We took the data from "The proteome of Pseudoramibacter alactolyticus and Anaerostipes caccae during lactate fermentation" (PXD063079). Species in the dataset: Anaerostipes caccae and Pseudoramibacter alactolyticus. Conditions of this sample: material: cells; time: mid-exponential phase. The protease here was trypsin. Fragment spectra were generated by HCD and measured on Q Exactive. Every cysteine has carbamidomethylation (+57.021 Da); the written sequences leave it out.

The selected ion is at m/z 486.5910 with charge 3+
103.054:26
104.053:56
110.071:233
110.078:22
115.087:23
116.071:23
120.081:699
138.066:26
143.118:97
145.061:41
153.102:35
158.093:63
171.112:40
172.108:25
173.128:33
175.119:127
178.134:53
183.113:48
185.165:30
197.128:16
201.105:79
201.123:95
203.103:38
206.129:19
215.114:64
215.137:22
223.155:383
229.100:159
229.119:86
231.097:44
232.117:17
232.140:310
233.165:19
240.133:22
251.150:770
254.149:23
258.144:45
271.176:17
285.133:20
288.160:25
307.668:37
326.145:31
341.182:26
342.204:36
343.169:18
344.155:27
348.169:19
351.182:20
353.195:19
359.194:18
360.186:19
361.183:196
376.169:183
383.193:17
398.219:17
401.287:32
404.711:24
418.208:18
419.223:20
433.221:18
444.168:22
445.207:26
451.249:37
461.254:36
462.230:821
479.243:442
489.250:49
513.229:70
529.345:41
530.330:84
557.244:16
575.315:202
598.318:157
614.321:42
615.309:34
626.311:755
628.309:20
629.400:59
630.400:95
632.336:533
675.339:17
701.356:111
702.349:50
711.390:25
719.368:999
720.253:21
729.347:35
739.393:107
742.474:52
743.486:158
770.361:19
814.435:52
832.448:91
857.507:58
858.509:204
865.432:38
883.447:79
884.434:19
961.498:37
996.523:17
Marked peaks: 175.119 y1; 232.140 y2; 361.183 y3; 462.230 y4; 575.315 y5; 288.160 y5(2+); 632.336 y6; 719.368 y7; 360.186 y7(2+); 832.448 y8; 251.150 b2; 479.243 b4; 626.311 b5; 739.393 b6; 883.447 b8; 996.523 b9; 158.093 y1-17; 215.114 y2-17; 343.169 y3-18; 344.155 y3-17; 445.207 y4-17; 614.321 y6-18; 615.309 y6-17; 307.668 y6-18(2+); 701.356 y7-18; 351.182 y7-18(2+); 814.435 y8-18; 404.711 b7-18(2+); 865.432 b8-18; 433.221 b8-18(2+); 223.155 a2; 451.249 a4; 598.318 a5; 143.118 internal-GL-28; 145.061 internal-SG; 171.112 internal-GL; 173.128 internal-LS-28; 183.113 internal-LS-18; 197.128 internal-LT-18; 201.105 internal-PM-28; 201.123 internal-LS; 203.103 internal-TE-28; 215.137 internal-LT; 229.100 internal-PM; 231.097 internal-TE; 240.133 internal-LSG-18; 258.144 internal-LSG; 359.194 internal-SGLT; 376.169 internal-PMF; 489.250 internal-LPMF; 104.053 imm M; 110.071 imm H; 120.081 imm F
Candidate: HLPMFLSGLTEGR
Confidence: 99%
Elemental formula: C65H104N18O18S
Share of listed intensity explained: 82%
Bond coverage: 10 of 12
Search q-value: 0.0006
Source protein: Putative iron-sulfur cluster-binding protein (HMP0721_2473, E6MKD7)
Measured neutral mass: 1456.751 Da